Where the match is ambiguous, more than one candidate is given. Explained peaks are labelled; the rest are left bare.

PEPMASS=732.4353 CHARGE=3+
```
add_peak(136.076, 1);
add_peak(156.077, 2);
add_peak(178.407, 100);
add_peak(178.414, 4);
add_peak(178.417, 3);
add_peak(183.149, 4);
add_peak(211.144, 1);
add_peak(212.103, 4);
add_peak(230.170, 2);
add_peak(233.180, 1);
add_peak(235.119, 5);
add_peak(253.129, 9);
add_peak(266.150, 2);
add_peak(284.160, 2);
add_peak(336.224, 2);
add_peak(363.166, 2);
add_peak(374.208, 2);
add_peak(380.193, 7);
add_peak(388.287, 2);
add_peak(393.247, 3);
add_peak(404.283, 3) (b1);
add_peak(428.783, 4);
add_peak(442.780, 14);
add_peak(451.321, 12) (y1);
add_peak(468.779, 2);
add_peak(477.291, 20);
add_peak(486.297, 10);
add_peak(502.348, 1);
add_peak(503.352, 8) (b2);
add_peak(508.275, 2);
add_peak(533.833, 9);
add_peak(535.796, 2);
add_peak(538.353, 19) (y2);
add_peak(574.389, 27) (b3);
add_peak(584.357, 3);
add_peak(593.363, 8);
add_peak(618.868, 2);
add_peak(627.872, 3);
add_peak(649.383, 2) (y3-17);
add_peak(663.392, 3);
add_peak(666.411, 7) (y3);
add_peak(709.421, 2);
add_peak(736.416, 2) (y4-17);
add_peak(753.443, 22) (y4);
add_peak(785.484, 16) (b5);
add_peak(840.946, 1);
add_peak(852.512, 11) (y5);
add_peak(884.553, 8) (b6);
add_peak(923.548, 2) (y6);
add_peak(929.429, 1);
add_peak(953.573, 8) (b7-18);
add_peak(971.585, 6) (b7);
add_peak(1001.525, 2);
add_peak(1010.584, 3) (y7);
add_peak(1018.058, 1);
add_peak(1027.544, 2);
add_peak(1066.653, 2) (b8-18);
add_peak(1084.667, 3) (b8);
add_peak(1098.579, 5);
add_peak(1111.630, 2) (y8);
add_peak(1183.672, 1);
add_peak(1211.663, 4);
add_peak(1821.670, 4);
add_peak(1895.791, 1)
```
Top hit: [+304.2071]-VVAPNVSLTSAVSQSK[+304.2071] 99%
PTMs: a TMTpro tag on the N-terminus and a TMTpro tag on K16
Formula: C84[13C]14H169N21[15N]4O30
Calculated mass: 2194.2818 Da
Precursor error: +1.0 ppm
Explained intensity: 38%
Measured neutral mass: 2194.284 Da

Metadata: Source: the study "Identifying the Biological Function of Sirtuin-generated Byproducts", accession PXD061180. Organism: Homo sapiens. Sample conditions: strain: HCT116; material: cell lysate; extract: soluble fraction after 48-58 °C heat gradient; multiplexed treatments: water control, O-acetyl-ADP-ribose, ADP-ribose, nicotinamide, NAD, AMP (1 mM each). Proteins were subjected to digestion with trypsin. Run on Orbitrap Fusion Lumos, fragmented with HCD.